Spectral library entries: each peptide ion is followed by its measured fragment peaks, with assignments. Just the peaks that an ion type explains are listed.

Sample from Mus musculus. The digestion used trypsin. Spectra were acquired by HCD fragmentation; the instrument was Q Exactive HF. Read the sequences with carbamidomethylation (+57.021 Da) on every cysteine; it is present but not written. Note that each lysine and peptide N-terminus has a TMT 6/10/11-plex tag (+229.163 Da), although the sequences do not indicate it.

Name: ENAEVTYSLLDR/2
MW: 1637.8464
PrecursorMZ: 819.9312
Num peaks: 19
136.0758 22 Imm-Y
158.0924 9 y_1-NH3
175.1189 100 y_1
230.1703 83 tag ion
273.1189 8 y_2-NH3
315.1296 6 internal NAE
331.2178 19 a_1
359.2124 22 b_1
386.2030 7 y_3-NH3
473.2551 7 b_2
516.2986 5 a_3
544.2936 19 b_3
645.3403 6 a_4
673.3354 30 b_4
772.4026 22 b_5
855.4402 18 b_6-H2O
873.4513 18 b_6
966.5249 9 y_8
1105.5382 10 b_8-H2O
Probability: 0.99

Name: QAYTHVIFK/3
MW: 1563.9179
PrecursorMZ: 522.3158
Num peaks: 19
120.0809 15 Imm-F
136.0756 27 Imm-Y
211.1188 14 internal TH-CO
230.1702 96 tag ion
239.1140 5 internal TH
358.2283 41 b_1
376.2747 60 y_1
401.2707 6 a_2
415.7219 5 b_5^2
429.2657 70 b_2
506.3166 4 y_2-NH3
564.3339 8 a_3
592.3288 93 b_3
636.4282 61 y_3
665.3826 18 a_4
675.3654 44 b_4-H2O
693.3769 100 b_4
735.4968 8 y_4
830.4371 6 b_5
Probability: 0.99

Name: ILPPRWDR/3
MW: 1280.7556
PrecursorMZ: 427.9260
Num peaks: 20
158.0922 10 y_1-NH3
159.0916 12 Imm-W
175.1189 96 y_1
230.1702 70 tag ion
273.1188 6 y_2-NH3
290.1456 8 y_2
315.2588 37 a_1
343.2535 100 b_1
351.2137 7 internal PPR
405.2052 7 y_6-NH3^2
413.7192 11 y_6^2
456.3377 91 b_2
459.1981 6 y_3-NH3
476.2248 20 y_3
555.2667 12 internal PRWD
615.2983 8 y_4-NH3
652.3193 22 internal PPRWD
712.3515 37 y_5-NH3
808.4213 8 y_6-H2O
809.4040 19 y_6-NH3
Probability: 0.98